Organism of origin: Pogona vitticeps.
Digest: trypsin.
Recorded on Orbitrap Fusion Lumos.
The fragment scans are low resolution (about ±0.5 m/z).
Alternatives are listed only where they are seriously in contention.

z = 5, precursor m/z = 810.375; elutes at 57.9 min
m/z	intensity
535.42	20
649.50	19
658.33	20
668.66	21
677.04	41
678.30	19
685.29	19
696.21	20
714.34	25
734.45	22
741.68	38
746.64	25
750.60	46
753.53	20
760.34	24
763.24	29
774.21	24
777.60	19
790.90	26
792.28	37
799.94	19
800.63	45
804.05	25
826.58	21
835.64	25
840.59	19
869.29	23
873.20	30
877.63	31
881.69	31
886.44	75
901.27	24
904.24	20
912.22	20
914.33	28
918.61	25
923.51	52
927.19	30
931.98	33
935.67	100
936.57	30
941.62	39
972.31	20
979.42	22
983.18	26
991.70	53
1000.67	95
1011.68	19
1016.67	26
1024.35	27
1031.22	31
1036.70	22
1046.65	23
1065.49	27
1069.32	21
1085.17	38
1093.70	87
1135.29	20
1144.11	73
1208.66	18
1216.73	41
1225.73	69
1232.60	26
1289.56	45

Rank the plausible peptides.
QKKDDVVQPGEQFVYTWEVTEDHGPAEGDNNC(+57.02)VTR [99%]

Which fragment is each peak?
535.42 y4, 649.50 y5, 677.04 b12²⁺, 714.34 b6, 750.60 b13²⁺, 763.24 y6 or y20³⁺, 799.94 b14²⁺, 881.69 b15²⁺, 886.44 y16²⁺, 931.98 b16²⁺, 935.67 y8 or y17²⁺, 941.62 b8, 1000.67 y18²⁺, 1036.70 y27³⁺, 1093.70 y19²⁺, 1144.11 y20²⁺, 1225.73 y21²⁺, 1232.60 y11, 1289.56 y12

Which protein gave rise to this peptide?
ferroxidase (CP, A0ABM5G3C7), residues 145 to 179.